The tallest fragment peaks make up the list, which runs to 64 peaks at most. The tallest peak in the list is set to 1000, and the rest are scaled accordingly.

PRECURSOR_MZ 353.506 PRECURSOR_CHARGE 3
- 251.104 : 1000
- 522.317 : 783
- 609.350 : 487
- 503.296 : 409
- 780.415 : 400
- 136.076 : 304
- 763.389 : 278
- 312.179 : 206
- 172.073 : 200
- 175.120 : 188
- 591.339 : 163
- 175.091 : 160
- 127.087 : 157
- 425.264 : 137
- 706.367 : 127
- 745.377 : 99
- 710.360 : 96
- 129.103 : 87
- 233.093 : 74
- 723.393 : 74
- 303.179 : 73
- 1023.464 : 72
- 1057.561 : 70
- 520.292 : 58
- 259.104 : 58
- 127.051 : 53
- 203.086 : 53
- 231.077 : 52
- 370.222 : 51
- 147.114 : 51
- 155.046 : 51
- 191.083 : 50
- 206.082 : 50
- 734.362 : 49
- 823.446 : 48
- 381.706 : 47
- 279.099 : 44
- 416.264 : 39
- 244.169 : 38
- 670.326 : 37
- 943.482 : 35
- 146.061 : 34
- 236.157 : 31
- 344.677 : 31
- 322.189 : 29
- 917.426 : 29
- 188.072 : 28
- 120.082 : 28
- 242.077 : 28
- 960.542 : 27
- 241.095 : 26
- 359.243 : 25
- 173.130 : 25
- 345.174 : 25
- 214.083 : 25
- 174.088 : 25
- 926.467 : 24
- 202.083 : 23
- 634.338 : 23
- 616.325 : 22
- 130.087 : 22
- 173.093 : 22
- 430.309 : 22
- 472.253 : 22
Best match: DYGNSPLHR
ID confidence: very strong, 99%
PTMs: none; Formula: C45H67N15O15; Calculated monoisotopic mass: 1057.4941 Da; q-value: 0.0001
Peak identities:
251.104 a2+
522.317 y4+
609.350 y5+
780.415 y7+
136.076 Imm-Y
763.389 y7-NH3+
312.179 y2+
172.073 internal GN
175.120 y1+
591.339 y5-H2O+
425.264 y3+
706.367 y6-NH3+
723.393 y6+
259.104 internal GNS
381.706 y7-H2O++
279.099 b2+
943.482 y8+
241.095 internal GNS-H2O
174.088 internal NS-CO
202.083 internal NS

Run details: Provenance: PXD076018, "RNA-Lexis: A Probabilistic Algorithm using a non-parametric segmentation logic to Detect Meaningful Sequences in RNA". Taxon: Homo sapiens. Peptides were generated by digestion with trypsin. Instrument for these spectra: Orbitrap Exploris 480. Fragment m/z values are singly charged equivalents where a charge could be assigned, and as recorded otherwise.